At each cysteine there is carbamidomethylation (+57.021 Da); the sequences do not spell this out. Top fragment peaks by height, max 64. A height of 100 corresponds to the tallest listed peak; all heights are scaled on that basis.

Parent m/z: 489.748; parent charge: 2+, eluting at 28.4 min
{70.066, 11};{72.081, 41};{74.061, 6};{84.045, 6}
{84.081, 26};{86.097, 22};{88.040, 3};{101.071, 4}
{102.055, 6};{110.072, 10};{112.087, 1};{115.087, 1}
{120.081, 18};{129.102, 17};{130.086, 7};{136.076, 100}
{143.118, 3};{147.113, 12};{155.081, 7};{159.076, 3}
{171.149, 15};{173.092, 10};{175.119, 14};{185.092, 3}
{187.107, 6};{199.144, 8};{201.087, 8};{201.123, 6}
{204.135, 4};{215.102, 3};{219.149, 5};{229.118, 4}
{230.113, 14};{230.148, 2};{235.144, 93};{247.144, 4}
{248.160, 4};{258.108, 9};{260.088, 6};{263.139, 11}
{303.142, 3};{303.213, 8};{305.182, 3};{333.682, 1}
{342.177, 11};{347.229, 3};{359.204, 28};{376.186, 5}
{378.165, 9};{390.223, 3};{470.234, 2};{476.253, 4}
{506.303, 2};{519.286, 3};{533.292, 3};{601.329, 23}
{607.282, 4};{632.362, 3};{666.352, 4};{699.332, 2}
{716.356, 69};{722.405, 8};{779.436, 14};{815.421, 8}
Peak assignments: imm(Y) 136.076, a2 235.144, y6 716.356, imm(V) 72.081, y3 359.204, y5 601.329, imm(L/I) 86.097, y1 175.119, b2 263.139, y3-NH3 342.177, imm(P) 70.066, b3 378.165, y7 815.421, imm(E) 102.055, imm(E-H2O) 84.045, internal DL-CO 201.123, internal VD-CO 187.107, internal DL 229.118, internal PS 185.092, imm(D) 88.040, internal VD 215.102, y4-H2O 470.234, b6-H2O 699.332, imm(R-NH3) 112.087
Shortlist:
1. YVDLEPSR: high
Molecular formula: C43H67N11O15 | Organism: Toxoplasma gondii | Stretches of unproven order: L4-E5, P6-S7

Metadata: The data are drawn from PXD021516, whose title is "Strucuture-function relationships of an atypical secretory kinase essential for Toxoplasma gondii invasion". Taxon: Toxoplasma gondii GT1. The proteins were cleaved with trypsin. The mass spectrometer used for acquisition was Q Exactive Plus.